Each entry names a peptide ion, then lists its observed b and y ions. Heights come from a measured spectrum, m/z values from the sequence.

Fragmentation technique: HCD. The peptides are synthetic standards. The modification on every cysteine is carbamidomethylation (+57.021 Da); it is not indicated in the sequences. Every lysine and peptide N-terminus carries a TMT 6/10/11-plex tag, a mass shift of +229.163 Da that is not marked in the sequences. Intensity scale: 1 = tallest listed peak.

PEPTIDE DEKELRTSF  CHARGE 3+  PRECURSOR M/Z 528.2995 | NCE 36
166.09; 0.233 y1
253.12; 0.140 y2
345.20; 0.256 b1
416.25; 0.209 b3++
474.24; 0.140 b2
480.77; 1.000 b4++
510.27; 0.047 y4
537.32; 0.372 b5++
555.33; 0.140 y7++
619.85; 0.302 y8++
623.35; 0.488 y5
752.39; 0.047 y6

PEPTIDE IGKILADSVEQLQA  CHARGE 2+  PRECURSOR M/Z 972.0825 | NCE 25
218.11; 0.120 y2
331.20; 0.080 y3
343.25; 0.050 b1
459.26; 0.040 y4
585.39; 0.360 b7++
588.30; 0.030 y5
628.90; 0.050 b8++
678.44; 0.160 b9++
742.96; 0.220 b10++
774.40; 0.040 y7
806.99; 1.000 b11++
863.53; 0.960 b12++
927.56; 0.920 b13++
983.70; 0.070 b5
1054.74; 0.030 b6
1169.77; 0.140 b7
1256.80; 0.040 b8
1355.87; 0.060 b9
1484.91; 0.100 b10
1612.97; 0.040 b11
1726.05; 0.040 b12

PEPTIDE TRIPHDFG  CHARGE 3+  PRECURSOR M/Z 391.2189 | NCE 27
223.11; 0.090 y2
244.16; 0.030 b2++
349.23; 0.040 b4++
417.76; 0.250 b5++
475.27; 1.000 b6++
548.81; 0.020 b7++

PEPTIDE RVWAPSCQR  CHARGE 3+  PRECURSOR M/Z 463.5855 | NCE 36
175.12; 0.410 y1
193.64; 0.200 b1++
243.17; 0.050 b2++
303.18; 0.040 y2
324.15; 0.300 y5++
336.21; 0.130 b3++
371.73; 0.190 b4++
386.27; 0.070 b1
420.26; 0.080 b5++
463.77; 0.280 b6++
543.79; 0.130 b7++
550.24; 0.370 y4
607.82; 0.110 b8++
647.29; 1.000 y5
671.42; 0.060 b3
718.33; 0.190 y6
742.46; 0.070 b4
904.41; 0.090 y7
926.54; 0.040 b6
1003.48; 0.060 y8
1086.57; 0.010 b7

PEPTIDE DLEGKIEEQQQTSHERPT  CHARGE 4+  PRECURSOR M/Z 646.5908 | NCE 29
217.12; 0.180 y2
320.16; 0.310 y5++
345.20; 0.080 b1
363.68; 0.220 y6++
373.22; 0.150 y3
414.20; 0.170 y7++
458.28; 0.110 b2
478.23; 0.080 y8++
501.31; 0.720 b5++
502.26; 0.230 y4
542.26; 0.060 y9++
557.85; 1.000 b6++
587.32; 0.100 b3
606.29; 0.040 y10++
622.37; 0.960 b7++
639.32; 0.270 y5
644.35; 0.010 b4
647.34; 0.840 y14+++
666.35; 0.060 y15+++
670.81; 0.020 y11++
686.89; 0.720 b8++
694.70; 0.030 b14+++
726.35; 0.340 y6
737.71; 0.040 b15+++
747.06; 0.020 y17+++
750.92; 0.550 b9++
789.75; 0.090 b16+++
814.95; 0.300 b10++
827.40; 0.340 y7
878.98; 0.100 b11++
929.50; 0.050 b12++
955.46; 0.140 y8
973.02; 0.030 b13++
1083.52; 0.050 y9